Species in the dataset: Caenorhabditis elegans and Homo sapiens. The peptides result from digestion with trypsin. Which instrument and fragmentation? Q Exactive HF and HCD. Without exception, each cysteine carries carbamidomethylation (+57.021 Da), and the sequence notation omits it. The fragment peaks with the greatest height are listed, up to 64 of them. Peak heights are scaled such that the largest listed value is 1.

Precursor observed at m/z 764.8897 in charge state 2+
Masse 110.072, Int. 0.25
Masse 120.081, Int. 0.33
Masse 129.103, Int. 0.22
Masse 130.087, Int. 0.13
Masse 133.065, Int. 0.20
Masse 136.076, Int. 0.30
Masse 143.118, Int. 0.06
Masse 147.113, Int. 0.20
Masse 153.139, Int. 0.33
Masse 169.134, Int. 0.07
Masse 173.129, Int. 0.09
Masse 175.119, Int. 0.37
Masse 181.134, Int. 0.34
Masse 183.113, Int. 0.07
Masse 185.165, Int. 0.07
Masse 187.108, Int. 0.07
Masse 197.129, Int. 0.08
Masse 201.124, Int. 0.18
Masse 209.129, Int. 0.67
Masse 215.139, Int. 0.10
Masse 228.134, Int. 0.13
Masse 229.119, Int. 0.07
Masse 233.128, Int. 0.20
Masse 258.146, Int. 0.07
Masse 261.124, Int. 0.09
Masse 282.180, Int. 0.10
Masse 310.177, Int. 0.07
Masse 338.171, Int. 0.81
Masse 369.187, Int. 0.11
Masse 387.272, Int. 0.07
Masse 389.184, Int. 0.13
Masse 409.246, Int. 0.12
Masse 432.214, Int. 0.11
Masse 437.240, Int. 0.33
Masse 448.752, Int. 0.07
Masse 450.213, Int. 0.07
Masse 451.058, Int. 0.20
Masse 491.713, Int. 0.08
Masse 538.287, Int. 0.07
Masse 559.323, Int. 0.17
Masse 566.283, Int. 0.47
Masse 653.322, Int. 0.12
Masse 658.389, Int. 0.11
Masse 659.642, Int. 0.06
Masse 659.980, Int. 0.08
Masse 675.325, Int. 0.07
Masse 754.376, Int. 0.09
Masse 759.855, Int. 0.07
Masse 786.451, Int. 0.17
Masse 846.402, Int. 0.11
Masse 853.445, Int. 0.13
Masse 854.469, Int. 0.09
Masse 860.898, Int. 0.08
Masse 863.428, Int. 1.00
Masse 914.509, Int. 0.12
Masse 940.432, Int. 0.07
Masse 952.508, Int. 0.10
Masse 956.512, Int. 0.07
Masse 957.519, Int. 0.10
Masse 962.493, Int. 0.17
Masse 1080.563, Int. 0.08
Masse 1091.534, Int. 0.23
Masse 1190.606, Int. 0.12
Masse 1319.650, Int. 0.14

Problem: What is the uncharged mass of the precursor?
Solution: 1527.765 Da, where the mass equals 2 times (m/z − 1.00728).

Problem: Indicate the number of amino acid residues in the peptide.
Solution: 13 amino acid residues.

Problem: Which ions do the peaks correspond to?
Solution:
y1	175.119
y4	566.283
y5	653.322
y6	754.376
y7	853.445
y8	952.508
y9	1080.563
a3	258.146
imm Y	136.076

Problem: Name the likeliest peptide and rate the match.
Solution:
- STPYQVVTSDYIR (very strong, 99%)

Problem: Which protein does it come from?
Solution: SH3 domain-containing protein (CELE_F49E2.2, A6ZJ46, Caenorhabditis elegans), residues 450 to 462.

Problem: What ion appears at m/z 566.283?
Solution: The signal at m/z 566.283 corresponds to y4, namely the last 4 residues (DYIR), charge 1+.

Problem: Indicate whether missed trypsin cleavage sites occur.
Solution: None present.